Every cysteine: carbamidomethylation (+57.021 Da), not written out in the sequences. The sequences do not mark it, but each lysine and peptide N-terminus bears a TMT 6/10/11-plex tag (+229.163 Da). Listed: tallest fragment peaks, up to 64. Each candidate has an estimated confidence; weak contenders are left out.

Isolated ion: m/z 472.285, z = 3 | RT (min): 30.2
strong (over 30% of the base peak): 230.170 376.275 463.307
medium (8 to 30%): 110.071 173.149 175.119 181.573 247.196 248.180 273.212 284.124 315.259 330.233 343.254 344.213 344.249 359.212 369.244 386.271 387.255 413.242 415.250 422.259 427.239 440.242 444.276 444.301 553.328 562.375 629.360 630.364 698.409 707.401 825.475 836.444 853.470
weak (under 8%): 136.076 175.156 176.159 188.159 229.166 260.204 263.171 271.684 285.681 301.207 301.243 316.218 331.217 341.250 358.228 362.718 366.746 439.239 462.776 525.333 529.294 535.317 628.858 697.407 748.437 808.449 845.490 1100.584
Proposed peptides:
1. RPSPGEVSK (prob. 99%)
Mods: only the fixed ones; Cleavages seen: 7 of 8; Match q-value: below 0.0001; Observed mass: 1413.833 Da; Residues the ladder does not order: P2-S3
Explained peaks: 230.170 -> cleaved tag, 284.124 -> int. PGE, 285.681 -> b3(2+), 362.718 -> b5(2+), 376.275 -> y1, 386.271 -> b1, 427.239 -> b6(2+), 463.307 -> y2, 553.328 -> b3-NH3, 562.375 -> y3, 707.401 -> b5-NH3, 748.437 -> y5, 825.475 -> a6, 836.444 -> b6-NH3, 845.490 -> y6, 853.470 -> b6

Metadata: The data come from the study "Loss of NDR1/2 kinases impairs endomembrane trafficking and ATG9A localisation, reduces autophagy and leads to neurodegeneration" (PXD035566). The sample under study is from Mus musculus. Conditions of this sample: strain: C57BL/6J background; material: hippocampus; time: postnatal day 20; extract: total proteome (phospho-enrichment flow-through), high-pH reversed-phase fraction; tmt mix: 5 control and 5 Ndr1/2 double knockout hippocampi; fraction: high-pH fraction 4. Proteins were proteolysed with trypsin. Instrument used: Orbitrap Eclipse. Fragmentation used: HCD.